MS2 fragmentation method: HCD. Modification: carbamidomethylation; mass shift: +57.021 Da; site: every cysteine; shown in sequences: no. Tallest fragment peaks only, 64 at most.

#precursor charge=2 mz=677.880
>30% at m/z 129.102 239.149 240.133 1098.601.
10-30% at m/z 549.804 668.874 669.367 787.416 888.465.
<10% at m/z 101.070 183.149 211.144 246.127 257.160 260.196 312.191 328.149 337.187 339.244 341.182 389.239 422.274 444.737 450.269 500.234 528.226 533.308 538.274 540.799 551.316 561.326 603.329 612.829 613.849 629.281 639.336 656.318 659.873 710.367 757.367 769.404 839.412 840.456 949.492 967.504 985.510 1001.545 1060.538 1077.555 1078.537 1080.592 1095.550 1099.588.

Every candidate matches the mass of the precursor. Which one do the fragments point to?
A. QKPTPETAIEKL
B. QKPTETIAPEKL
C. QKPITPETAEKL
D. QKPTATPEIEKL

C (QKPITPETAEKL).

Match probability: 99%
Fragment ions: 260.20 y2; 389.24 y3; 561.33 y5; 787.42 y7; 888.47 y8; 444.74 y8^2+; 1001.55 y9; 1098.60 y10; 549.80 y10^2+; 613.85 y11^2+; 257.16 b2; 769.40 y7-H2O; 1080.59 y10-H2O; 540.80 y10-H2O^2+; 239.15 b2-H2O; 240.13 b2-NH3; 337.19 b3-NH3; 450.27 b4-NH3; 551.32 b5-NH3; 949.49 b9-NH3; 1077.56 b10-H2O; 1078.54 b10-NH3; 603.33 b11-H2O^2+; 101.07 a1; 668.87 p-H2O^2+; 669.37 p-NH3^2+; 183.15 internal PI-CO; 211.14 internal PI; 312.19 internal PIT; 328.15 internal TPE; 528.23 internal PETAE; 639.34 internal PITPET; 656.32 internal PETAEK